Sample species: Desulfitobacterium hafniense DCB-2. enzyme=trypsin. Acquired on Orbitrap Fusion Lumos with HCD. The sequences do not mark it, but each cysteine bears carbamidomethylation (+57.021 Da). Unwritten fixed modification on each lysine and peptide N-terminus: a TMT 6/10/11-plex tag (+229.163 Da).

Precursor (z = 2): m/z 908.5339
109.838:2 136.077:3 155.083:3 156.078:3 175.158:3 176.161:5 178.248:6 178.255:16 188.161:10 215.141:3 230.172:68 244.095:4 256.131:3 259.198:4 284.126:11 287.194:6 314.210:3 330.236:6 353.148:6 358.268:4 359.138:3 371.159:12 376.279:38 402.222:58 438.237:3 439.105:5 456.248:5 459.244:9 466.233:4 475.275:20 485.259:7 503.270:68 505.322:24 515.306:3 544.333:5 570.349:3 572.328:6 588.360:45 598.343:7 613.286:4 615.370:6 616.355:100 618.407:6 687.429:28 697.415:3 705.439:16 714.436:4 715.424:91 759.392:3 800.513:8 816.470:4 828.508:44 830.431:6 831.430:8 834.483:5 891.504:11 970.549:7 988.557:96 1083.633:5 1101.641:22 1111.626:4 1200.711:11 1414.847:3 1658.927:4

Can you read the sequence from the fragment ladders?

Precursor at m/z 908.5339 and 2+, hence neutral mass 1815.053 Da.

Stepping through the y ions from the C-terminus, beginning from water plus a proton (19.018):
y1 376.279: +357.261 = K(+229.16)
y2 505.322: +129.043 = E
y3 618.407: +113.085 = L/I
y4 705.439: +87.032 = S
y5 834.483: +129.044 = E
y6 891.504: +57.021 = G
y7 988.557: +97.053 = P
y8 1101.641: +113.084 = L/I
y9 1200.711: +99.070 = V
y11 1414.847: +214.136 = a gap consistent with L/I + T
Between the last y ion and the whole peptide (MH+): 401.21 = a gap consistent with D + G, after taking off the terminal +229.16

b ions in order from the N-terminus, measured from a proton (1.007):
b1 287.194: +286.187 = G with the terminal +229.16
b2 402.222: +115.028 = D
b3 503.270: +101.048 = T
b4 616.355: +113.085 = L/I
b5 715.424: +99.069 = V
b6 828.508: +113.084 = L/I
b 1111.626: +283.118 = a gap consistent with P + W

The sequence assigned to this spectrum is GDTIVLPGESIEK, and its computed mass is 1815.040 Da. Note that the steps do not separate L from I.

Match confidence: 99%
Peak annotations: b(4) (616.355), y(7) (988.557), b(5) (715.424), tag ion (230.172), b(3) (503.270), b(2) (402.222), a(4) (588.360), b(6) (828.508), y(1) (376.279), y(4)-18 (687.429), y(2) (505.322), y(8) (1101.641), a(3) (475.275), y(4) (705.439), PGES internal (371.159), y(9) (1200.711), PGE internal (284.126), y(6) (891.504), a(6) (800.513), b(3)-18 (485.259), b(4)-18 (598.343), y(7)-18 (970.549), b(1) (287.194), y(3) (618.407), y(5) (834.483), y(8)-18 (1083.633), y(5)-18 (816.470), PGESIE internal (613.286), a(1) (259.198), y(1)-18 (358.268), b(9) (1111.626), b(5)-18 (697.415), TI internal (215.141), PG internal (155.083), y(11) (1414.847), TIV internal (314.210)